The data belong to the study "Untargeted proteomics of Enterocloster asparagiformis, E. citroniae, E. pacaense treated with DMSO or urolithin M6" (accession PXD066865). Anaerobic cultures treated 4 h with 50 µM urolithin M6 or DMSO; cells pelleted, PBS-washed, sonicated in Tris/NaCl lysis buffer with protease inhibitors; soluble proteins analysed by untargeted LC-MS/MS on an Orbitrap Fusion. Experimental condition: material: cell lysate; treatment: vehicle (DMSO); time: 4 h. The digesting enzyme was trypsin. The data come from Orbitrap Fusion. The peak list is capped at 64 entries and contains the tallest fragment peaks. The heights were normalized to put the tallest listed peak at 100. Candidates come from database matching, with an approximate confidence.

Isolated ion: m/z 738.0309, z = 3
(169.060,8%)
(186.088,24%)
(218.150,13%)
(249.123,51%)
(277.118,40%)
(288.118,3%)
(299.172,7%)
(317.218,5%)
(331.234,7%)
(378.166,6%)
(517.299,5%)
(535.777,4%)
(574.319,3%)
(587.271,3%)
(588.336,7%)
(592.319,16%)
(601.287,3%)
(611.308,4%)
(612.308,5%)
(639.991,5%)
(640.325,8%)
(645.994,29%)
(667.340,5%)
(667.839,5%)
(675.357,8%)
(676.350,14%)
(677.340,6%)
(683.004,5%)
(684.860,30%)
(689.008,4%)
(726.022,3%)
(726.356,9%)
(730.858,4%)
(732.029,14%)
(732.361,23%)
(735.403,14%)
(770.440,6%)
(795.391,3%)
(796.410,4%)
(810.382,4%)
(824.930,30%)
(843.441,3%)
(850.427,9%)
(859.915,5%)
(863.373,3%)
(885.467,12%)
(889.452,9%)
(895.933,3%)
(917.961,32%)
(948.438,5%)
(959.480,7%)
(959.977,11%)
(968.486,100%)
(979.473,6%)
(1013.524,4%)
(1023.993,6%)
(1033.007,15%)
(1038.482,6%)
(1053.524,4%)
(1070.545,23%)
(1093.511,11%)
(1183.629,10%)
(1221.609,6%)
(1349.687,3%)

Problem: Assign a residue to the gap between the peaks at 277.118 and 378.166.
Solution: The residue mass of threonine (T) is 101.048, which matches the gap of 101.048.

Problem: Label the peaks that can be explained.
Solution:
* 218.150 = y2
* 317.218 = y3
* 517.299 = y5
* 588.336 = y6
* 735.403 = y7
* 850.427 = y8
* 979.473 = y9
* 1093.511 = y10
* 1221.609 = y11
* 611.308 = y11++
* 675.357 = y12++
* 824.930 = y15++
* 889.452 = y16++
* 917.961 = y17++
* 612.308 = y17+++
* 968.486 = y18++
* 645.994 = y18+++
* 1033.007 = y19++
* 689.008 = y19+++
* 277.118 = b2
* 378.166 = b3
* 863.373 = b8
* 948.438 = b17++
* 959.480 = y18-H2O++
* 959.977 = y18-NH3++
* 1023.993 = y19-H2O++
* 249.123 = a2
* 732.029 = prec-H2O+++
* 732.361 = prec-NH3+++
* 288.118 = internal-ETG

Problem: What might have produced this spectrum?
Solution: FETGEGLEKKNEDFAAEVAK - confident